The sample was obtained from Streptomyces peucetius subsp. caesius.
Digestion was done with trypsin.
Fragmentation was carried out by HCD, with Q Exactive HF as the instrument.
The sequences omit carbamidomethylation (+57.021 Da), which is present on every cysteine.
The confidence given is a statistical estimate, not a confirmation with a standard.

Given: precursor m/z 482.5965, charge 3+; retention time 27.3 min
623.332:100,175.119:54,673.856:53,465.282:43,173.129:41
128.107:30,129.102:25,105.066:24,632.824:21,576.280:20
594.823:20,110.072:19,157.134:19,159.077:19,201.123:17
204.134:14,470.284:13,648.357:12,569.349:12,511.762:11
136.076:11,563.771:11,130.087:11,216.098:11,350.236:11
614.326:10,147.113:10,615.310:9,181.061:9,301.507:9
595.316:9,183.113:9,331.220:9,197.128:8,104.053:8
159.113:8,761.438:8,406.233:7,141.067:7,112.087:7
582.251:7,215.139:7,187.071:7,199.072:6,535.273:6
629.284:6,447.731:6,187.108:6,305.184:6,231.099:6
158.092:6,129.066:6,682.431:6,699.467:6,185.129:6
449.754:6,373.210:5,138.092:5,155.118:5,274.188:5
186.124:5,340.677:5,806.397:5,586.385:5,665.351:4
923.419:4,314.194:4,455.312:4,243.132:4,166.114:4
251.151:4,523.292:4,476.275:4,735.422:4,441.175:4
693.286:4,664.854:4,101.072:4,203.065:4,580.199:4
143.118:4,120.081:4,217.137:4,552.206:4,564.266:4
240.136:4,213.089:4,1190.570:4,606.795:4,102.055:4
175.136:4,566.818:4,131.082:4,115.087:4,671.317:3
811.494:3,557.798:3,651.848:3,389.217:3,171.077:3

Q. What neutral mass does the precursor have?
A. Mass (neutral) 1444.768 Da, computed as (m/z − 1.00728) × 3.

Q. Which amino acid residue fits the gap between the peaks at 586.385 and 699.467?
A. They sit 113.082 apart, and that matches leucine or isoleucine (L/I) (residue mass 113.084).

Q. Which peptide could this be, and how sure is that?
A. VTGGSDTELVGVRR (0.99)

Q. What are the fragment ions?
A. immonium E 102.055; immonium R-NH3 112.087; int. TG-CO 131.082; int. TG-H2O 141.067; y1-NH3 158.092; int. TG 159.077; y2²⁺ 166.114; a2 173.129; y1 175.119; b2-H2O 183.113; b2 201.123; int. SD 203.065; int. TE-H2O 213.089; int. EL-CO 215.139; int. TGG 216.098; int. TE 231.099; b3-H2O 240.136; int. EL 243.132; y2-NH3 314.194; y2 331.220; y6²⁺ 350.236; y8²⁺ 465.282; y4-NH3 470.284; y10-NH3²⁺ 557.798; y5-NH3 569.349; y5 586.385; y11²⁺ 594.823; y12-H2O²⁺ 614.326; y12²⁺ 623.332; y13-H2O²⁺ 664.854; y13-H2O²⁺ 13C 665.351; y13²⁺ 673.856; y6-NH3 682.431; y6 699.467